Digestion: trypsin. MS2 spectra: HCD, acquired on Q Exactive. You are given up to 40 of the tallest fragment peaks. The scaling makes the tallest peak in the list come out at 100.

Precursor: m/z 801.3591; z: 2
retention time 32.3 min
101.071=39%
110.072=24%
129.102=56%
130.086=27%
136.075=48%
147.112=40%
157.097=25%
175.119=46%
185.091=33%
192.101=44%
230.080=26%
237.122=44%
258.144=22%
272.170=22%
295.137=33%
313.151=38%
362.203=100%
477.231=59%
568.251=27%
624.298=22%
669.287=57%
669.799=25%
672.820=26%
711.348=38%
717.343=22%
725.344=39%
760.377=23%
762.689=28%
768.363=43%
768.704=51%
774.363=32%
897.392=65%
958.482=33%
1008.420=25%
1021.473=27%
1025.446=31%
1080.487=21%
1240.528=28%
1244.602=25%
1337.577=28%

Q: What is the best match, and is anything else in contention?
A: YTPSQQGDTFN(deam)SGAK
P(correct): 99%
Alternatives: none in contention

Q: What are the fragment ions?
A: imm Q 101.07; y1-H2O 129.10; y1-NH3 130.09; imm Y 136.08; y1 147.11; int. PS-CO 157.10; int. PS 185.09; a2 237.12; y3-NH3 258.14; int. PSQ-H2O 295.14; int. PSQ 313.15; y4 362.20; y5 477.23; y11-H2O^2 568.25; y6 624.30; y7 725.34; y9 897.39; y10-NH3 1008.42; y10 1025.45; y13 1337.58